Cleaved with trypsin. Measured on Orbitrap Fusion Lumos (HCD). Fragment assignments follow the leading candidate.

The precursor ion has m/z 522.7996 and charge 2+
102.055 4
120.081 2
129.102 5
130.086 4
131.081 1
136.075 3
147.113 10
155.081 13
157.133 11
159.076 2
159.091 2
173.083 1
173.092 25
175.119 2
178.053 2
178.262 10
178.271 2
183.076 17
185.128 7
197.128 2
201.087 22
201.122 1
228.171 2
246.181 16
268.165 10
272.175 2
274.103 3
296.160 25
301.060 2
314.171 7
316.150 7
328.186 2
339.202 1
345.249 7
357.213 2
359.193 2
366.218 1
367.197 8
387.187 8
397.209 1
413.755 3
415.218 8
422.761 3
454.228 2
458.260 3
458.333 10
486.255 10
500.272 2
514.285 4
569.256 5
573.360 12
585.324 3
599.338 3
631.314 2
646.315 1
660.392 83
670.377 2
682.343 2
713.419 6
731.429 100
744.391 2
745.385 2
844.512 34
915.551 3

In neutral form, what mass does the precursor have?
Take the m/z, subtract 1.00728, multiply what remains by 2, and you get 1043.585 Da.

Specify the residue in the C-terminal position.
K, lysine.

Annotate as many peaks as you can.
102.055 a1 | 129.102 y1-18 | 130.086 y1-17 | 131.081 internal AS-28 | 147.113 y1 | 157.133 internal AL-28 | 159.076 internal AS | 173.092 a2 | 183.076 b2-18 | 185.128 internal AL | 201.087 b2 | 228.171 y2-18 | 246.181 y2 | 274.103 internal ASD | 296.160 b3-18 | 314.171 b3 | 316.150 internal SDL | 328.186 internal DLV | 345.249 y3 | 357.213 y7-18^2+ | 366.218 y7^2+ | 367.197 b4-18 | 387.187 internal LASD | 413.755 y8-18^2+ | 415.218 internal SDLV | 422.761 y8^2+ | 454.228 b5-18 | 458.333 y4 | 514.285 prec-17^2+ | 569.256 b6-18 | 573.360 y5 | 660.392 y6 | 682.343 b7-18 | 713.419 y7-18 | 731.429 y7 | 844.512 y8 | 915.551 y9

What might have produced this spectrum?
{"EALASDLVVK": "99%"}

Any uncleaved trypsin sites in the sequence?
None present.

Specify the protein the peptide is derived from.
NAD(P) transhydrogenase, mitochondrial (NNT, A0A096MVZ3, Papio anubis), residues 118 to 127.

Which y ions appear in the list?
y1, y2, y3, y4, y5, y6, y7, y8 and y9.

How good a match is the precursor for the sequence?
Theoretical m/z 522.8004; mass error -1.6 ppm.